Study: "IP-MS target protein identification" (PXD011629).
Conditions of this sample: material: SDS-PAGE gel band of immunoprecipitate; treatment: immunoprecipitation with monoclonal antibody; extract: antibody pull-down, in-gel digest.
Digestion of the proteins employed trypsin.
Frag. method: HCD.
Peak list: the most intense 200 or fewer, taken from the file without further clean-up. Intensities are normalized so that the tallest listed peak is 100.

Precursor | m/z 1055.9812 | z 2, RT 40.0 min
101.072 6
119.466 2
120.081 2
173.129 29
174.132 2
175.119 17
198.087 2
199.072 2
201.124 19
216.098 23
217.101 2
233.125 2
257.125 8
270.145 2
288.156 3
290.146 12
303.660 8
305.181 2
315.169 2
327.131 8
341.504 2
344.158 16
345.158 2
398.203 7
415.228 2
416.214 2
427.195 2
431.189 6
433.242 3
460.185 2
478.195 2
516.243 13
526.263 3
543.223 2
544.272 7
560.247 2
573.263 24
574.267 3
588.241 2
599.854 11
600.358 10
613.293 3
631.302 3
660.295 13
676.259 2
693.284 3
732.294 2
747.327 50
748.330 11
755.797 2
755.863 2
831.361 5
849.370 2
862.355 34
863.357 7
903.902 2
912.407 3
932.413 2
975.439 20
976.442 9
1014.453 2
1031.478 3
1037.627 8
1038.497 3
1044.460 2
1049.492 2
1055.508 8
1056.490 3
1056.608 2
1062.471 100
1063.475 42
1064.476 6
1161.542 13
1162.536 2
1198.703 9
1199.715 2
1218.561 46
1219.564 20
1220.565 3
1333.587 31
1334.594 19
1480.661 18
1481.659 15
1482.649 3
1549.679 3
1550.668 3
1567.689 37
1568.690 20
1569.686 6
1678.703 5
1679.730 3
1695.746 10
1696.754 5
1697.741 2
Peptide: TVSQQSFDGVSLDSSGPEDR
Reliability: secure
Mods: none
Calculated mass: 2109.9451 Da
Precursor error: +1.3 ppm
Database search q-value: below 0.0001
Protein: Bridge-like lipid transfer protein family member 3A (BLTP3A, Q6BDS2)
Residues: 1101-1120
Organism: Homo sapiens
Fragment matches: 175.119 [y1]; 290.146 [y2]; 516.243 [y4]; 573.263 [y5]; 660.295 [y6]; 747.327 [y7]; 862.355 [y8]; 975.439 [y9]; 1062.471 [y10]; 1161.542 [y11]; 1218.561 [y12]; 1333.587 [y13]; 1480.661 [y14]; 1567.689 [y15]; 1695.746 [y16]; 912.407 [y17 2+]; 201.124 [b2]; 288.156 [b3]; 416.214 [b4]; 544.272 [b5]; 631.302 [b6]; 1049.492 [b10]; 1044.460 [y10-H2O]; 1549.679 [y15-H2O]; 903.902 [y17-NH3 2+]; 270.145 [b3-H2O]; 398.203 [b4-H2O]; 526.263 [b5-H2O]; 613.293 [b6-H2O]; 932.413 [b9-H2O]; 1031.478 [b10-H2O]; 173.129 [a2]; 198.087 [internal SQ-H2O]; 216.098 [internal SQ]; 257.125 [internal QQ]; 315.169 [internal VSQ]; 344.158 [internal SQQ]; 431.189 [internal SQQS]; 478.195 [internal QSFD]; 101.072 [imm(Q)]; 120.081 [imm(F)]; 174.132 [a2 M+1]; 217.101 [internal SQ M+1]; 345.158 [internal SQQ M+1]; 574.267 [y5 M+1]; 748.330 [y7 M+1]; 863.357 [y8 M+1]; 976.442 [y9 M+1]; 1063.475 [y10 M+1]; 1064.476 [y10 M+2]; 1162.536 [y11 M+1]; 1219.564 [y12 M+1]; 1220.565 [y12 M+2]; 1334.594 [y13 M+1]; 1481.659 [y14 M+1]; 1568.690 [y15 M+1]; 1569.686 [y15 M+2]; 1696.754 [y16 M+1]